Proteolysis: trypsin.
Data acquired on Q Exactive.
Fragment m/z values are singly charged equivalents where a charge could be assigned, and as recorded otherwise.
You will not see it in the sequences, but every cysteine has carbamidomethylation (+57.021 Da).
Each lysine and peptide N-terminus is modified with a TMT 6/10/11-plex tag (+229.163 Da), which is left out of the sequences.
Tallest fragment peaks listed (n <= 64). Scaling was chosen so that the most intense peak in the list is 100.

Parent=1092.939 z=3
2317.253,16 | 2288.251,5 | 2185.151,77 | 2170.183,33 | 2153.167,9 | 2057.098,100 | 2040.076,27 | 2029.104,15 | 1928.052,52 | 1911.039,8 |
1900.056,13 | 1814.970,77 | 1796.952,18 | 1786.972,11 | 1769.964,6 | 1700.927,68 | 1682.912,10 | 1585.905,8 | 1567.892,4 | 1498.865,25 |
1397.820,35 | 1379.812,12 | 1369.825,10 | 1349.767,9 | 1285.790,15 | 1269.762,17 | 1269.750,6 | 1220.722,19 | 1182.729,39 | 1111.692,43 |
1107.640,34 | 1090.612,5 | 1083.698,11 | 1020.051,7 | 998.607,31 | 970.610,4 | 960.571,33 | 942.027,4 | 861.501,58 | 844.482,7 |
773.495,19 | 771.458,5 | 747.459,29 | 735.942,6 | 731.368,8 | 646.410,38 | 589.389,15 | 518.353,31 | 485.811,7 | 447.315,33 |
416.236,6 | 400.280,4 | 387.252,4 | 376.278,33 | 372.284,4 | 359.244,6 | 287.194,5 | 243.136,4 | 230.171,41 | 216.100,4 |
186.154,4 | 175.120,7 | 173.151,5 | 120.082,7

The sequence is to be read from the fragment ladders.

With m/z 1092.939 and charge 3+, the precursor has a neutral mass of 3275.795 Da.

y series | from C-terminus | start H2O + H+ (19.018):
y1 376.278: +357.260 = K(+229.16)
y2 447.315: +71.037 = A
y3 518.353: +71.038 = A
y4 589.389: +71.036 = A
y5 646.410: +57.021 = G
y6 747.459: +101.049 = T
y7 861.501: +114.042 = N
y8 960.571: +99.070 = V
y9 1107.640: +147.069 = F
y10 1220.722: +113.082 = L/I
y11 1349.767: +129.045 = E
Remaining mass between the last y ion and MH+: 1927.04 = an open gap

Series: b; read from: N-terminus; start: a proton (1.007):
b1 287.194: +286.187 = G with the terminal +229.16
b2 416.236: +129.042 = E
b3 773.495: +357.259 = K(+229.16)
b? 998.607: +225.112 = a gap, perhaps P + Q
b? 1111.692: +113.085 = L/I
b? 1182.729: +71.037 = A
b? 1269.762: +87.033 = S
b? 1397.820: +128.058 = Q
b? 1498.865: +101.045 = T
b? 1585.905: +87.040 = S
b? 1700.927: +115.022 = D
b? 1814.970: +114.043 = N
b? 1928.052: +113.082 = L/I
b? 2057.098: +129.046 = E
b? 2170.183: +113.085 = L/I
b? 2317.253: +147.070 = F

The steps fix GEK{225.112}LASQTSDNLELFVNTGAAAK, where a mass stands for residues that they leave open. Each L may be isoleucine.

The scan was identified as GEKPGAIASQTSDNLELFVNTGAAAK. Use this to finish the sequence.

PGA weighs 225.111, for the gap of 225.112.
Whole peptide: calculated 3275.797 Da, measured 3275.795.

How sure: secure
Labelled peaks:
* 120.082 = immonium F
* 216.100 = int(SQ)
* 230.171 = intact tag
* 243.136 = int(LE)
* 287.194 = b1
* 376.278 = y1
* 387.252 = b3^2
* 416.236 = b2
* 447.315 = y2
* 518.353 = y3
* 589.389 = y4
* 646.410 = y5
* 747.459 = y6
* 773.495 = b3
* 844.482 = y7-NH3
* 861.501 = y7
* 960.571 = y8
* 970.610 = a6
* 998.607 = b6
* 1020.051 = b16-H2O^2
* 1083.698 = a7
* 1090.612 = y9-NH3
* 1107.640 = y9
* 1111.692 = b7
* 1182.729 = b8
* 1220.722 = y10
* 1269.762 = b9
* 1349.767 = y11
* 1369.825 = a10
* 1379.812 = b10-H2O
* 1397.820 = b10
* 1498.865 = b11
* 1567.892 = b12-H2O
* 1585.905 = b12
* 1682.912 = b13-H2O
* 1700.927 = b13
* 1786.972 = a14
* 1796.952 = b14-H2O
* 1814.970 = b14
* 1900.056 = a15
* 1911.039 = b15-NH3
* 1928.052 = b15
* 2029.104 = a16
* 2040.076 = b16-NH3
* 2057.098 = b16
* 2153.167 = b17-NH3
* 2170.183 = b17
* 2317.253 = b18